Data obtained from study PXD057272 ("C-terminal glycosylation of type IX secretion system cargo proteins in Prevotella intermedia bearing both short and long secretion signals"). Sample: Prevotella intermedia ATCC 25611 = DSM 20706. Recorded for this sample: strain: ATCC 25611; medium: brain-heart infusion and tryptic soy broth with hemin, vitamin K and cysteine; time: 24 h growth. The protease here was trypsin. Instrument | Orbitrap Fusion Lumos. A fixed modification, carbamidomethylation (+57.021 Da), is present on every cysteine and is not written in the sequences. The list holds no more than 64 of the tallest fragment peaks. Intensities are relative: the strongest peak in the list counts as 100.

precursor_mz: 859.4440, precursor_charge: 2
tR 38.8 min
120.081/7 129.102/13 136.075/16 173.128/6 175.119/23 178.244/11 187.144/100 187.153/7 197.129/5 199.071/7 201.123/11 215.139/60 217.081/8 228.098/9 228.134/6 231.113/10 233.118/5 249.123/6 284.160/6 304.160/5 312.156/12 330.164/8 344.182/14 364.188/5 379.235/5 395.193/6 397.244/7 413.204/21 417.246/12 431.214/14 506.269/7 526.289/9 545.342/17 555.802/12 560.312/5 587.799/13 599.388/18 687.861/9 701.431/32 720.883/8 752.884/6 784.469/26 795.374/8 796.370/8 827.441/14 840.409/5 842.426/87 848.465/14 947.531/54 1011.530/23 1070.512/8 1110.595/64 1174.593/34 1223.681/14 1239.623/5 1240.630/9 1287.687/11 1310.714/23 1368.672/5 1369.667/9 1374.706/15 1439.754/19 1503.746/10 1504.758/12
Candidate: TLESLYYM[+15.9949]GVKLER - 99%
Modifications: oxidation on M8
Chemical formula: C77H124N18O24S
Precursor error: -1.3 ppm
Intensity explained: 73%
Cleavages seen: 11 of 13
Residues the ladder does not order: T1-L2, G9-V10
Peak assignments: y1 = 175.119; y2 = 304.160; y3 = 417.246; y4 = 545.342; y6 = 701.431; y7 = 848.465; y8 = 1011.530; y8^2 = 506.269; y9 = 1174.593; y9^2 = 587.799; y10 = 1287.687; y11 = 1374.706; y11^2 = 687.861; y12 = 1503.746; b2 = 215.139; b3 = 344.182; b4 = 431.214; y7-64 = 784.469; y8-64 = 947.531; y9-64 = 1110.595; y9-64^2 = 555.802; y10-64 = 1223.681; y11-64 = 1310.714; y12-64 = 1439.754; b2-18 = 197.129; b4-18 = 413.204; b5-18 = 526.289; a2 = 187.144; precursor-64^2 = 827.441; SL-28 internal = 173.128; ES-18 internal = 199.071; SL internal = 201.123; ES internal = 217.081; LES-18 internal = 312.156; LES internal = 330.164; SLY internal = 364.188; Imm-Y = 136.075; y12+i = 1504.758